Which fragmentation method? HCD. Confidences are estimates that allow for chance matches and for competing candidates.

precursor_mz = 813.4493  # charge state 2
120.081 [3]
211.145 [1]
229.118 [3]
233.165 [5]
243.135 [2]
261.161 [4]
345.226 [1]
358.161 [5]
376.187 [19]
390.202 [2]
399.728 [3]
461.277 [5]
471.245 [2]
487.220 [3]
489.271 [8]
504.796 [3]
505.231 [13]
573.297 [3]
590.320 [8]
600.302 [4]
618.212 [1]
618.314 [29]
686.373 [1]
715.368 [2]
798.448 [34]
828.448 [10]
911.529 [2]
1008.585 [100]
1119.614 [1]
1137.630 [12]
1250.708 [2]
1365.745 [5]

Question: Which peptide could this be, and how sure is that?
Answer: {"FLDLEPIPGALDAVR": "99%"}

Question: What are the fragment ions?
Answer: y10 1008.585, y8 798.448, b5 618.314, b3 376.187, y11 1137.630, b7 828.448, b4 489.271, a5 590.320, internal-DLE 358.161, a4 461.277, y13 1365.745, a2 233.165, b2 261.161, b5-H2O 600.302, y8^2 399.728, internal-LD 229.118, y10^2 504.796, F immonium 120.081, internal-LDLE 471.245, b6 715.368, y12 1250.708, internal-LE 243.135, y9 911.529, y3 345.226, y11-H2O 1119.614, internal-PI 211.145

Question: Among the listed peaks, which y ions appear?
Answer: y3, y8, y9, y10, y11, y12 and y13.